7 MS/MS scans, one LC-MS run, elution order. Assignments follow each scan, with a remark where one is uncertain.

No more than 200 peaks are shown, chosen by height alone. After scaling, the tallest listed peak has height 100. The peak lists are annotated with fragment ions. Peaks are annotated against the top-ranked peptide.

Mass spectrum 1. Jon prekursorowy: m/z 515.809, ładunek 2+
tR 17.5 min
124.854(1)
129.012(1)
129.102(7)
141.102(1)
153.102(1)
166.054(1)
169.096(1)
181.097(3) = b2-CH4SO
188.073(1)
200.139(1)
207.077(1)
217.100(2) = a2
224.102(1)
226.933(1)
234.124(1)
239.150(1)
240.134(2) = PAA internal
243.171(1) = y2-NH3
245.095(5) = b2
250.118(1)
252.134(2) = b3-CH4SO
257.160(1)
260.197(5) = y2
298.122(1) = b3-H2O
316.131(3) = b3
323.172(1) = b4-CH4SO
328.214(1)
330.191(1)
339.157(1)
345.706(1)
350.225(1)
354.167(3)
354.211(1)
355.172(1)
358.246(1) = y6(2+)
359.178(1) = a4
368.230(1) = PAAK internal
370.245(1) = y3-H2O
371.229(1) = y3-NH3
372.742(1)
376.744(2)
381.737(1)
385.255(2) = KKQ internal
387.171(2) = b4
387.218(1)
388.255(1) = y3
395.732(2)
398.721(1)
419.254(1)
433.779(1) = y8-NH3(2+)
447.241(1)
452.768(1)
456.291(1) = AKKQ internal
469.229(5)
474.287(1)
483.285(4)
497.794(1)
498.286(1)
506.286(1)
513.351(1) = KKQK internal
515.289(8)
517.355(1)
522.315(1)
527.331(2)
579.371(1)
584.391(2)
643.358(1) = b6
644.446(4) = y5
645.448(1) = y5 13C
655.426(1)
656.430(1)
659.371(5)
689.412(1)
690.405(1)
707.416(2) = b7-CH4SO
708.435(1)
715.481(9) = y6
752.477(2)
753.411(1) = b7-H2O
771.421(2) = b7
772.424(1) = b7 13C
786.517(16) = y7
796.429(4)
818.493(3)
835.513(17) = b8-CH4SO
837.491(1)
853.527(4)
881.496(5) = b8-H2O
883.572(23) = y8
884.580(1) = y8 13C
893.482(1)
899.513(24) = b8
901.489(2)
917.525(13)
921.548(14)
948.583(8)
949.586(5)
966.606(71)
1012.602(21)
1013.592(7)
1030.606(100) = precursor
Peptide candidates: {"M(+15.99)PAAKKQKL": "confident"}
Modified residues: oxidation on M1 | Intensity explained: 52% | Residues whose order the peaks leave open: none

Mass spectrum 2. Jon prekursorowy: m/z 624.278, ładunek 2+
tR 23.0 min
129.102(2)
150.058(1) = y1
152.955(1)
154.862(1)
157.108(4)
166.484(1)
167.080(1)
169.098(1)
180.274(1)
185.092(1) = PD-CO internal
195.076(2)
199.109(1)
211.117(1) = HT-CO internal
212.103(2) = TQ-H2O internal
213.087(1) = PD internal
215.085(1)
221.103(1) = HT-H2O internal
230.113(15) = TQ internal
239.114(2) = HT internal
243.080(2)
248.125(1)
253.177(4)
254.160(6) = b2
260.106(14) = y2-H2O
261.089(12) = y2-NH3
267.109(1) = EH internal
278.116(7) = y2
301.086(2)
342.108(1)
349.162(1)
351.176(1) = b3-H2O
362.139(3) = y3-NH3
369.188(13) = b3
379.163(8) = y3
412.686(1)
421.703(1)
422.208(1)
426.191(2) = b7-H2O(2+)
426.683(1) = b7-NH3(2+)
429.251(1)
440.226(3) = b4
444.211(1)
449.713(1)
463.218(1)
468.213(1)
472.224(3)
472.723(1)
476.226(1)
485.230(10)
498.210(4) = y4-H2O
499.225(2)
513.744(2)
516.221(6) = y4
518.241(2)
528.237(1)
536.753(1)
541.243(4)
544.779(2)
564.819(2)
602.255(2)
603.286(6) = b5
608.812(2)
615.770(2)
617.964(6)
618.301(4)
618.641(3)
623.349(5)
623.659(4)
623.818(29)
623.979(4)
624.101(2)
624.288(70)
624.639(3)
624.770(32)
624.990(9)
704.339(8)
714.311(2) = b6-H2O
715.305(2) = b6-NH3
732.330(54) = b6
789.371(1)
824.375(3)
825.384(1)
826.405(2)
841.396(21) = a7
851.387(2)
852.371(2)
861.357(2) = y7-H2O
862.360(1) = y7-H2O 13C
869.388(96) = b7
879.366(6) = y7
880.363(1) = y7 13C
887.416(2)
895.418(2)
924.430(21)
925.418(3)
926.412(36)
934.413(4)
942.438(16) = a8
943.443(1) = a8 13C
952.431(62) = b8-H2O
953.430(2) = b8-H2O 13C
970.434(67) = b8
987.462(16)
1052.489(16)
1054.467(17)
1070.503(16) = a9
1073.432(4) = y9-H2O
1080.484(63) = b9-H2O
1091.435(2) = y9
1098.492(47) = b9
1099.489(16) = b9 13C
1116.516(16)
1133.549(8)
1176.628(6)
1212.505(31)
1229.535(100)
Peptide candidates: {"RPDAYEHTQM": "confident"}
Modified residues: none | Intensity explained: 53% | Residues whose order the peaks leave open: none

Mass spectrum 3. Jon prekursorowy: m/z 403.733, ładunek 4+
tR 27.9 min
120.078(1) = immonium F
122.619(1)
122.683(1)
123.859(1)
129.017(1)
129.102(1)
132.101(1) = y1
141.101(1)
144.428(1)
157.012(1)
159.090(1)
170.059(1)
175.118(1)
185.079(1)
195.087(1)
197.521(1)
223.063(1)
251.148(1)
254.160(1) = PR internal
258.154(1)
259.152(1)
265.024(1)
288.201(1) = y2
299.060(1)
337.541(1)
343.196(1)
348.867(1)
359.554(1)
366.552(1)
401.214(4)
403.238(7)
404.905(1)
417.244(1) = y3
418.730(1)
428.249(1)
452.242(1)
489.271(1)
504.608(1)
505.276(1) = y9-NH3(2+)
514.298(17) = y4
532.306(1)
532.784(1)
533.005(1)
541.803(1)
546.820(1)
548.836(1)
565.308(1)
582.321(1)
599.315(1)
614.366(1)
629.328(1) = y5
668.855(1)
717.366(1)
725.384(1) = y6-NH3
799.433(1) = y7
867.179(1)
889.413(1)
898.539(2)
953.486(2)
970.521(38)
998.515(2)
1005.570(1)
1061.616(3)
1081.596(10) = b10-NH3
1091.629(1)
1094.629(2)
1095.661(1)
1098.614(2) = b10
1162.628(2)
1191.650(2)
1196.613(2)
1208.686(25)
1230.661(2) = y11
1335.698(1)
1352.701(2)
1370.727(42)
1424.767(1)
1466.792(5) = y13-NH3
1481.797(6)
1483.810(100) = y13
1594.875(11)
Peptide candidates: {"KPRGFARGLDPERI": "possible"}

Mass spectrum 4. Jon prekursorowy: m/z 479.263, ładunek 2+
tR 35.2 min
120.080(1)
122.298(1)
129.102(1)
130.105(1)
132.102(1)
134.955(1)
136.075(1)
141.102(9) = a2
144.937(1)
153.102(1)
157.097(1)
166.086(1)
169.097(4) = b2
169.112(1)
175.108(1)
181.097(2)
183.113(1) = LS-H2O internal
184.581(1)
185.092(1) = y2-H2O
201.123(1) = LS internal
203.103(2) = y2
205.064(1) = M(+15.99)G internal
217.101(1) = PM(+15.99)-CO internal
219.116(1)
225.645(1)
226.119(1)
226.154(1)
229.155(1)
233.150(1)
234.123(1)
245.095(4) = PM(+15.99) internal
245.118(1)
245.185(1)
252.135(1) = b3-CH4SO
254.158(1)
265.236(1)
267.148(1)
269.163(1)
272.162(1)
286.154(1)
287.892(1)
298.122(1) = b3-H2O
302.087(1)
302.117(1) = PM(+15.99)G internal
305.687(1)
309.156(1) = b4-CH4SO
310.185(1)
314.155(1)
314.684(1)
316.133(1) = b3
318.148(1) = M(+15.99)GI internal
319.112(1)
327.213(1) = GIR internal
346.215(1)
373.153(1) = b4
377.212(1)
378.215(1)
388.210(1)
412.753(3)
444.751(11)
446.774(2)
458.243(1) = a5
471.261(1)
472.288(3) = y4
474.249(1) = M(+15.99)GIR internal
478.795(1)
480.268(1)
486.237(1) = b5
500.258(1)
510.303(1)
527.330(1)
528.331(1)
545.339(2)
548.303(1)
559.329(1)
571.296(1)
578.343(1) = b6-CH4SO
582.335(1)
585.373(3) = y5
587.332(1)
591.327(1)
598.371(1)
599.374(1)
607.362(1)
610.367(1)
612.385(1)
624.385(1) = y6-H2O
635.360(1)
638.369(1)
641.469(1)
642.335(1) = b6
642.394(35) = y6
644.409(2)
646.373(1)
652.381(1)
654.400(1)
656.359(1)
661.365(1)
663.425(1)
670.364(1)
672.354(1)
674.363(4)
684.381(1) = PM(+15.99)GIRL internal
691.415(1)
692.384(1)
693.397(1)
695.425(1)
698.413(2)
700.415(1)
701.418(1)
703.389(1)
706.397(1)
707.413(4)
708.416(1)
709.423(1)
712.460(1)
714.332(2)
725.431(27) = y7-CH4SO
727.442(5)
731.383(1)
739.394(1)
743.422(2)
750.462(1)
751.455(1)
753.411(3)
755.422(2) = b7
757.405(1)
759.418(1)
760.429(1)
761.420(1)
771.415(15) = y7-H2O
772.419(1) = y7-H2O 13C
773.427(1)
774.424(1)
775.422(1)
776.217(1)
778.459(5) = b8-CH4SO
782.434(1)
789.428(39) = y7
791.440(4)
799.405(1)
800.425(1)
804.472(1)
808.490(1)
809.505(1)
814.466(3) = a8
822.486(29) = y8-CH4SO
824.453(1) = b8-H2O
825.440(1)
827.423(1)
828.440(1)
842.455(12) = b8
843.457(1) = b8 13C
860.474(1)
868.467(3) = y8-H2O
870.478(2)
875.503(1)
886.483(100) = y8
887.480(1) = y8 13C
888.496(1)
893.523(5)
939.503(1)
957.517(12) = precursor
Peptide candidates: {"APM(+15.99)GIRLSP": "confident"}
Modified residues: oxidation on M3 | Intensity explained: 76% | Residues whose order the peaks leave open: none

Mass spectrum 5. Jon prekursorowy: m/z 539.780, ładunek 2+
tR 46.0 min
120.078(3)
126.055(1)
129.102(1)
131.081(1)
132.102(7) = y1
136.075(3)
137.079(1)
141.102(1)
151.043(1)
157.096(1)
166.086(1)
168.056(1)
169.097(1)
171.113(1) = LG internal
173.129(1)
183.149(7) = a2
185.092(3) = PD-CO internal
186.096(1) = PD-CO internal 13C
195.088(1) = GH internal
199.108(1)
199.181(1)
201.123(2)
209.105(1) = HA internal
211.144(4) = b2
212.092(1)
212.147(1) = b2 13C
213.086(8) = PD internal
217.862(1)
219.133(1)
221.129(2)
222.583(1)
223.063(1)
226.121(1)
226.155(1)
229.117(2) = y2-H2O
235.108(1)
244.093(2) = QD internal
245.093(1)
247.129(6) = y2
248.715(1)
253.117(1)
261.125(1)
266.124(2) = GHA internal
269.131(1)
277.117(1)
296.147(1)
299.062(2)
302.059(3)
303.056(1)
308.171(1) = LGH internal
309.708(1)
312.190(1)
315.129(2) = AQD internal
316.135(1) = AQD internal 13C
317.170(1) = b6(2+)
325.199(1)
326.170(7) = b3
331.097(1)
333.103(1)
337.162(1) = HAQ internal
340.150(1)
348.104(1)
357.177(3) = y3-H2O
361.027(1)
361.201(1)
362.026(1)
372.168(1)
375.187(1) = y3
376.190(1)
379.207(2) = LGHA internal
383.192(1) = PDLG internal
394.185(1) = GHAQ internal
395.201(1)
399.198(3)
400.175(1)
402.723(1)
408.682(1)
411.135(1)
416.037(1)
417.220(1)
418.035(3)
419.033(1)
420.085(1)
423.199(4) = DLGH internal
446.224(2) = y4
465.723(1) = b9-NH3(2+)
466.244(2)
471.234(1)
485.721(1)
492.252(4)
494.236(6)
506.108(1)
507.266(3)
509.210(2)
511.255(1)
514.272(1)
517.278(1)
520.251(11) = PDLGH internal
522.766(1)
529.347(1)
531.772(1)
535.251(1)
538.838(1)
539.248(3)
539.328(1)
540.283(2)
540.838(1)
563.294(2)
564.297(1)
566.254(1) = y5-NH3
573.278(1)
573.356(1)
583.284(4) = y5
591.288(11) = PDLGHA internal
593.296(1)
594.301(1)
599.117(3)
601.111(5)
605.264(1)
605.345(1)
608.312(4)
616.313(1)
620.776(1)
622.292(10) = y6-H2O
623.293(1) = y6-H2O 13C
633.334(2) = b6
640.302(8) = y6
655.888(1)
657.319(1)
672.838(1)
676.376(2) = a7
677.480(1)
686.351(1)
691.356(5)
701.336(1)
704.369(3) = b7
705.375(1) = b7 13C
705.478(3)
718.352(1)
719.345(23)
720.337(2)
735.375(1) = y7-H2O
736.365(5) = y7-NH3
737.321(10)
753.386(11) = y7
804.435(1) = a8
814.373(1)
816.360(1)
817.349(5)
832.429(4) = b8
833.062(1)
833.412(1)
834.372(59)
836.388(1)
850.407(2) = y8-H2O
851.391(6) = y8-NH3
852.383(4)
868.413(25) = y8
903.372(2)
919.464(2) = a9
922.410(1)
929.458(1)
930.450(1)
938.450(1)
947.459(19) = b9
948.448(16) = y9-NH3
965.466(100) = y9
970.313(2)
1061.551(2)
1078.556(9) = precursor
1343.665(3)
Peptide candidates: {"LPDLGHAQDL": "confident"}
Modified residues: none | Intensity explained: 58% | Residues whose order the peaks leave open: none

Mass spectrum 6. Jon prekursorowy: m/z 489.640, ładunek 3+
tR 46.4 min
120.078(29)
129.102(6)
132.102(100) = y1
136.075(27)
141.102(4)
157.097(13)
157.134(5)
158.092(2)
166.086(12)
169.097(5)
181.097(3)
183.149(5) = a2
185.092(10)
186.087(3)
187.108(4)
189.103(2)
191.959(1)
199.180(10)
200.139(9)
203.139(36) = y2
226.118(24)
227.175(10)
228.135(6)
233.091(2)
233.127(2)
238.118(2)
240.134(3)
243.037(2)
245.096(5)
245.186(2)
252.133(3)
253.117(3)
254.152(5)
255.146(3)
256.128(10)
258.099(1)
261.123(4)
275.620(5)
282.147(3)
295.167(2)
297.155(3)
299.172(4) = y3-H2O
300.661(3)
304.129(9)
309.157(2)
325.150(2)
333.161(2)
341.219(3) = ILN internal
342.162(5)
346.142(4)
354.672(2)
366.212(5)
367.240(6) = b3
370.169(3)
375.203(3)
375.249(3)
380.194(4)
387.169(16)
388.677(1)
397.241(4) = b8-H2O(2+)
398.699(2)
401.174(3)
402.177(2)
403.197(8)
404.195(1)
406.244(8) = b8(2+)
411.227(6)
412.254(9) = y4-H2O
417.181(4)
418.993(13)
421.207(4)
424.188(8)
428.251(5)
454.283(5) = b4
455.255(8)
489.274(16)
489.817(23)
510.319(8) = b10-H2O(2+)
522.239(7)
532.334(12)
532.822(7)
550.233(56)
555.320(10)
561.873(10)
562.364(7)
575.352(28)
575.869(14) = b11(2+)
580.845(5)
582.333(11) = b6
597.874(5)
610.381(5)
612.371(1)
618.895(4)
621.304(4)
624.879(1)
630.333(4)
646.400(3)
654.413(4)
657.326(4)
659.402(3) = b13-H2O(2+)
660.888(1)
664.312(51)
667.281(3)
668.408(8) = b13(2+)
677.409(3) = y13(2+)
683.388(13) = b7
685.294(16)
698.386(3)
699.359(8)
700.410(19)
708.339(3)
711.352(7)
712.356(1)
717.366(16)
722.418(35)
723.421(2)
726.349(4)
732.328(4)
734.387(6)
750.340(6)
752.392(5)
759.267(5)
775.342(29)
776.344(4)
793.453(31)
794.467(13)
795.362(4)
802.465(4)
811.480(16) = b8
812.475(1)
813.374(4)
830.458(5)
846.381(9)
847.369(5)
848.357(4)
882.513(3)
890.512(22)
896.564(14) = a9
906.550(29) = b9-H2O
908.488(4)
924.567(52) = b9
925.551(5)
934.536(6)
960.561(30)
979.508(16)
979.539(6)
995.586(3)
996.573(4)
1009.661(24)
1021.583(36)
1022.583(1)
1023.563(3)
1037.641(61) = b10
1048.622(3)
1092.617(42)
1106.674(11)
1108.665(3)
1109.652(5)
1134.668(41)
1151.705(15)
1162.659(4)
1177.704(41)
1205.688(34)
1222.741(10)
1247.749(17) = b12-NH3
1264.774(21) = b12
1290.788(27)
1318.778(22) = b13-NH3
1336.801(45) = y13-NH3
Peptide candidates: {"LPRSGATKIILNAL": "confident"}
Modified residues: none | Intensity explained: 29% | Residues whose order the peaks leave open: P2-R3, G5-A6
Probable second peptide in the scan: TPM(+15.99)APGNYL (2+, m/z 490.23): y2 295.167, b3 346.142, b4 417.181, b7 685.294, b8 848.357

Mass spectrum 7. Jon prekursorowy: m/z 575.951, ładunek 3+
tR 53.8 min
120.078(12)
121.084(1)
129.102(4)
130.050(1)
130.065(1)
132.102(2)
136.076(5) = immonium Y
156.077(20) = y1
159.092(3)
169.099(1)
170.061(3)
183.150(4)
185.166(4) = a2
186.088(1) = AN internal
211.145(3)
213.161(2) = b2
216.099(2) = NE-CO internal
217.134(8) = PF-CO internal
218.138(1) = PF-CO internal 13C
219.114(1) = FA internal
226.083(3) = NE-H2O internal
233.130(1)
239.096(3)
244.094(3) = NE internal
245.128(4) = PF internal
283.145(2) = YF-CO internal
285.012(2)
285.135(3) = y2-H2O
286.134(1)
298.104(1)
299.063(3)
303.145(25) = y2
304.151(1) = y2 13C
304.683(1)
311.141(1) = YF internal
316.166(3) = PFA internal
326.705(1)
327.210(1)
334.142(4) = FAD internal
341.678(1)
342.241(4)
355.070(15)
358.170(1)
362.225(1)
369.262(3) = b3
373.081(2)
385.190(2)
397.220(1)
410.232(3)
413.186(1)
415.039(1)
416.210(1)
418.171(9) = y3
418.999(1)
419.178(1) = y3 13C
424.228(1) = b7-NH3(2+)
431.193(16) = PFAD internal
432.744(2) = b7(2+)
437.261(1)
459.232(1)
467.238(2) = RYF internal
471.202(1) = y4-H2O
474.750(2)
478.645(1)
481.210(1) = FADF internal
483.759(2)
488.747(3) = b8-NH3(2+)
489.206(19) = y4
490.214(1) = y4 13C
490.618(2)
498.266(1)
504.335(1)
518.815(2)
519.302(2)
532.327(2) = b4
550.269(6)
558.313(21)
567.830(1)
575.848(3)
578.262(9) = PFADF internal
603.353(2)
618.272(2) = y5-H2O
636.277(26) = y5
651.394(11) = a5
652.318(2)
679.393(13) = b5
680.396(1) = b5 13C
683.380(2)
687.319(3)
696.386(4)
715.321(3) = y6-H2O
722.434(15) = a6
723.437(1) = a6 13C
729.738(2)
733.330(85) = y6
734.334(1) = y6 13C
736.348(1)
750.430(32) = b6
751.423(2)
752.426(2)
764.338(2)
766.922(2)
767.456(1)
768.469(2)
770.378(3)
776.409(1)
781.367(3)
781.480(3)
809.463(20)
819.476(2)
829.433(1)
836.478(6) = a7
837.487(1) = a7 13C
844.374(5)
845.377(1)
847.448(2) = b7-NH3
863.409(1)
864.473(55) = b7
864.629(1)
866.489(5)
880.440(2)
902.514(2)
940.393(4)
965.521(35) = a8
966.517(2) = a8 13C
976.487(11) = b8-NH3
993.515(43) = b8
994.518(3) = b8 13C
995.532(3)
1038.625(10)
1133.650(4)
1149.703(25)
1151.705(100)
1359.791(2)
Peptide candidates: {"LVRYFANEPFADFH": "confident"}
Modified residues: none | Intensity explained: 59% | Residues whose order the peaks leave open: L1-V2

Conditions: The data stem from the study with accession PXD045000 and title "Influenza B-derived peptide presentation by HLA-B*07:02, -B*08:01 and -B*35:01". This one is from Homo sapiens. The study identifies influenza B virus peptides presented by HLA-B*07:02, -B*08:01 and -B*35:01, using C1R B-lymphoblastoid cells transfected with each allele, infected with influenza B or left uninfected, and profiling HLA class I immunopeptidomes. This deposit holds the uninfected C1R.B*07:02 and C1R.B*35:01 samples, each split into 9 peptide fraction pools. Protease digestion: not performed. Instrument used: Q Exactive.